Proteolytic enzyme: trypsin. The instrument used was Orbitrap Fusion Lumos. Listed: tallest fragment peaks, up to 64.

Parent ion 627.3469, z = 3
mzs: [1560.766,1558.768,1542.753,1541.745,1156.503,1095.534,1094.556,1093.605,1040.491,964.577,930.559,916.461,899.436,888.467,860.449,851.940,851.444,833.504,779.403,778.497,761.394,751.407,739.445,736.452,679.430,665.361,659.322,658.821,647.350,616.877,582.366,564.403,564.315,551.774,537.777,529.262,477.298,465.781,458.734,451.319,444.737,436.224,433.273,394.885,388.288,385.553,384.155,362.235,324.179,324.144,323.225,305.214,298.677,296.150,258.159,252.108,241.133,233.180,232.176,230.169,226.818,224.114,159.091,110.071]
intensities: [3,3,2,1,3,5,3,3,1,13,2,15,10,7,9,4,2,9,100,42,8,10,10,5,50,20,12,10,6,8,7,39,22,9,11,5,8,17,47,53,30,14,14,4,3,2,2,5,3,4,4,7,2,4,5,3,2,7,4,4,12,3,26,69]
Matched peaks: b5 = 779.40 | immonium H = 110.07 | y1 = 451.32 | y3 = 679.43 | b6(2+) = 458.73 | y4 = 778.50 | y2 = 564.40 | immonium W = 159.09 | b3 = 564.32 | b4 = 665.36 | b6 = 916.46 | b2 = 433.27 | y5 = 964.58 | b9(2+) isotope = 659.32 | a5 = 751.41 | b9(2+) = 658.82 | b6-NH3 = 899.44 | b7(2+) = 551.77 | b5-H2O = 761.39 | cleaved tag = 305.21 | a6 = 888.47 | b4-H2O = 647.35 | b1 = 362.24 | int. HW-CO = 296.15 | int. HW = 324.14 | int. NH-CO = 224.11 | int. NH = 252.11
Hits:
1. [+304.2071]-GAMTNHWVDIK[+304.2071] [very strong]
Elemental formula: C72[13C]14H136N18[15N]4O22S | Monoisotopic mass: 1879.0271 Da | Precursor mass error: -4.4 ppm | Bond coverage: 10 of 10 | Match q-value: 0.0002 | Order taken from the database: none